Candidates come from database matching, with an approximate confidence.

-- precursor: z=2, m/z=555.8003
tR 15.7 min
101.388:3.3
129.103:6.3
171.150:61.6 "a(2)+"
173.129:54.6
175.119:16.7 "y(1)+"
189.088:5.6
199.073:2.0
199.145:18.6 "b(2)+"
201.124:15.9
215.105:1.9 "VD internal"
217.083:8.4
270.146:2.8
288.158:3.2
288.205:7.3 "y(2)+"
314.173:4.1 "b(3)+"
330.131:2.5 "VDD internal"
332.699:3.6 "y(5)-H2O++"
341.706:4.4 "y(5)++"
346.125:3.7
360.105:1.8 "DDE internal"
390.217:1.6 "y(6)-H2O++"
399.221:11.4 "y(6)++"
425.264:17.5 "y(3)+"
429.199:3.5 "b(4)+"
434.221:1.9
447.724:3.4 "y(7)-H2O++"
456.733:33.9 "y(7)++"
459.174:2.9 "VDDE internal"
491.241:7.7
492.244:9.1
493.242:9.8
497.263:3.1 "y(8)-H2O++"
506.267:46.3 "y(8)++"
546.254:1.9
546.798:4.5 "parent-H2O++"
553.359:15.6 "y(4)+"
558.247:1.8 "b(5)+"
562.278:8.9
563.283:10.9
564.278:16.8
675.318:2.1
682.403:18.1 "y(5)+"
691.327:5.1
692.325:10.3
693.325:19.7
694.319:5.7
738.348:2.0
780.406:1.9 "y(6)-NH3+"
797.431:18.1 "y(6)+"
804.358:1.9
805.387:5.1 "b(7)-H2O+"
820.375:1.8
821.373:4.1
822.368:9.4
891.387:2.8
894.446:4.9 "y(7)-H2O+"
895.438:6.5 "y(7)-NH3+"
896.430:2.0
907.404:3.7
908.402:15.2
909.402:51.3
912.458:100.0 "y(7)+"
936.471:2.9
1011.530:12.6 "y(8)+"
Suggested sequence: VVDDEKHIR (confidence 0.99)
Modified residues: none | Precursor error: +2.8 ppm | Backbone bonds with an ion: 8 of 8 | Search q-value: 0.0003 | Neutral mass: 1109.586 Da | Peptide ends: one end was not made by the enzyme

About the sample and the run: Experimental condition: material: cells; genotype: wild type; treatment: electron donor: methanol; dose: 20 mM; medium: sulfate basal medium with cobalt and vitamin B12; time: mid-exponential phase. Digestion of the proteins employed trypsin. The measurements used Orbitrap Exploris 480 as the mass spectrometer and HCD for fragmentation.